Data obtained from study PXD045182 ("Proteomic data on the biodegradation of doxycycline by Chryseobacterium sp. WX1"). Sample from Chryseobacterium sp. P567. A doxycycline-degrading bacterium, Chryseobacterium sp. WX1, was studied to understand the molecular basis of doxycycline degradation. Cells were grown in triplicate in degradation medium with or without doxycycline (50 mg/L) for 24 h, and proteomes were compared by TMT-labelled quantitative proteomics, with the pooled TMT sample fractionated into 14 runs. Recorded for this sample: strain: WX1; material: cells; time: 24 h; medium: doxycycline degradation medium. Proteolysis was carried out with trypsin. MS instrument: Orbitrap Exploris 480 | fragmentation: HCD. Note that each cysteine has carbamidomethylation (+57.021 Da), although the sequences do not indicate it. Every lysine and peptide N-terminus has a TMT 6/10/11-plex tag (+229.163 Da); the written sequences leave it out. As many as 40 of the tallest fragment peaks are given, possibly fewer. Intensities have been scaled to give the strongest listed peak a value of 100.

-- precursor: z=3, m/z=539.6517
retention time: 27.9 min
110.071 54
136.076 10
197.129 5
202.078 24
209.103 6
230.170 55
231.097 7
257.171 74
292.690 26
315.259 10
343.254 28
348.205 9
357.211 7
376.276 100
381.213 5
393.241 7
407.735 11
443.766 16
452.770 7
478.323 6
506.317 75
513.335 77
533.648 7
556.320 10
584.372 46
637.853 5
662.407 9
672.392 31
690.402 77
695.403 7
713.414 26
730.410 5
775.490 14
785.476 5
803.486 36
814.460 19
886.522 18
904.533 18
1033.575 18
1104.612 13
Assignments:
- 376.276: y1
- 513.335: y2
- 257.171: y2++
- 584.372: y3
- 292.690: y3++
- 713.414: y4
- 357.211: y4++
- 814.460: y5
- 407.735: y5++
- 556.320: y8++
- 637.853: y9++
- 343.254: b1
- 506.317: b2
- 690.402: b4
- 803.486: b5
- 904.533: b6
- 1033.575: b7
- 1104.612: b8
- 695.403: y4-H2O
- 348.205: y4-H2O++
- 672.392: b4-H2O
- 785.476: b5-H2O
- 886.522: b6-H2O
- 315.259: a1
- 478.323: a2
- 662.407: a4
- 775.490: a5
- 533.648: precursor-H2O+++
- 209.103: int. AH
- 231.097: int. TE
- 110.071: H immonium
- 136.076: Y immonium
- 230.170: tag ion
Best match: IYPSLTEAHK
Confidence: 99%
Molecular formula: C69[13C]8H123N15[15N]2O20
Calculated mass: 1615.9339 Da
Matched intensity: 93%
Neutral mass: 1615.933 Da
Peptide ends: one end was not made by the enzyme
Residues whose order the peaks leave open: P3-S4